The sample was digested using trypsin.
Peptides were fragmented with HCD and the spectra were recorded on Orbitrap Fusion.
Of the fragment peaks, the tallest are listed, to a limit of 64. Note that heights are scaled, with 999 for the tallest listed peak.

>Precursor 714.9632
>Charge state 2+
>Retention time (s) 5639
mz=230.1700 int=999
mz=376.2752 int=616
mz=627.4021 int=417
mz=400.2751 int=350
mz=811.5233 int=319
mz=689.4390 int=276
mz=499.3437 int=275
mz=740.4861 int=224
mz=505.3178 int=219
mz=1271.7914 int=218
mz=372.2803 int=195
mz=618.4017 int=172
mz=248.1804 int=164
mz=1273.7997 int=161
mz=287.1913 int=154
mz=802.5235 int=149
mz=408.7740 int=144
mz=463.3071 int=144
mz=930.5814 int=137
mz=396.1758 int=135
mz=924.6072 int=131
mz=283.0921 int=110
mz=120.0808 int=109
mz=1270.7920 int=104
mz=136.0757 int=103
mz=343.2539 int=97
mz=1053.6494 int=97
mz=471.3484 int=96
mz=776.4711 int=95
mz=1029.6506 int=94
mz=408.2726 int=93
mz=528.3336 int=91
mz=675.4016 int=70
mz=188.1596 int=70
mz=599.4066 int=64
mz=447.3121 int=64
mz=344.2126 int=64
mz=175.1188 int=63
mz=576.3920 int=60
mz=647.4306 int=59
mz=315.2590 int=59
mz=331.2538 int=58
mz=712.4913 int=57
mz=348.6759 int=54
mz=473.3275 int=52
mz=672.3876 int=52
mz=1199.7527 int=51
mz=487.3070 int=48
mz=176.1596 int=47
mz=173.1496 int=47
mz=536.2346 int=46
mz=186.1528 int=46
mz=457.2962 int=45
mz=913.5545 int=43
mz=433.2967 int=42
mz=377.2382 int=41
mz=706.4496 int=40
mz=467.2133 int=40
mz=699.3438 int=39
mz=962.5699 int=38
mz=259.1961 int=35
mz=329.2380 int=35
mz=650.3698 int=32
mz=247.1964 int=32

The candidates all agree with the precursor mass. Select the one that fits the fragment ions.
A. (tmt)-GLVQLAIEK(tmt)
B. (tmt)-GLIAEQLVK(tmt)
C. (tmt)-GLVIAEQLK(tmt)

Selected: A, (tmt)-GLVQLAIEK(tmt).

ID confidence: high, 99%
Ions assigned: whole tag = 230.1700, a1 = 259.1961, b1 = 287.1913, a2 = 372.2803, y1 = 376.2752, b2 = 400.2751, a3 = 471.3484, y2-H2O = 487.3070, b3 = 499.3437, y2 = 505.3178, a4 = 599.4066, y3 = 618.4017, b4 = 627.4021, y4 = 689.4390, parent-NH3++ = 706.4496, a5 = 712.4913, b5 = 740.4861, y5 = 802.5235, b6 = 811.5233, y6-NH3 = 913.5545, b7 = 924.6072, y6 = 930.5814, y7 = 1029.6506, b8 = 1053.6494